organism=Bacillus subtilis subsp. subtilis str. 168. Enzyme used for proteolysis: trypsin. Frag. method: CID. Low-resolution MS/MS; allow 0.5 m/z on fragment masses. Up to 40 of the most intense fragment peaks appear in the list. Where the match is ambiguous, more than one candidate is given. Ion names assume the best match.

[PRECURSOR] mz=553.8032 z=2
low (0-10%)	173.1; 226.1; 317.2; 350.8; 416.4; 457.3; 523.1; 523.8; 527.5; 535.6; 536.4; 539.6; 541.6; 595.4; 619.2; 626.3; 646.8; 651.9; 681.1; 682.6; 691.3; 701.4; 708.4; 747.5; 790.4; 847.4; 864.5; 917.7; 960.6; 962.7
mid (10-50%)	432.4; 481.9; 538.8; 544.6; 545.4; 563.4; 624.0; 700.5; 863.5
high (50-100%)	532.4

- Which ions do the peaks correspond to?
  432.4: y7²⁺
863.5: y7
700.5: y6
544.6: parent-H2O²⁺
481.9: y8²⁺
563.4: y5
226.1: b2-H2O
960.6: b8
864.5: y7 13C
847.4: b7
701.4: y6 13C
790.4: b6
317.2: y3
962.7: y8
691.3: b5
416.4: y4
350.8: y6²⁺

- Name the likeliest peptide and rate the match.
  - [+43.0058]-TVYHFVGIK: 85%

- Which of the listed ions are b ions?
  b5, b6, b7 and b8.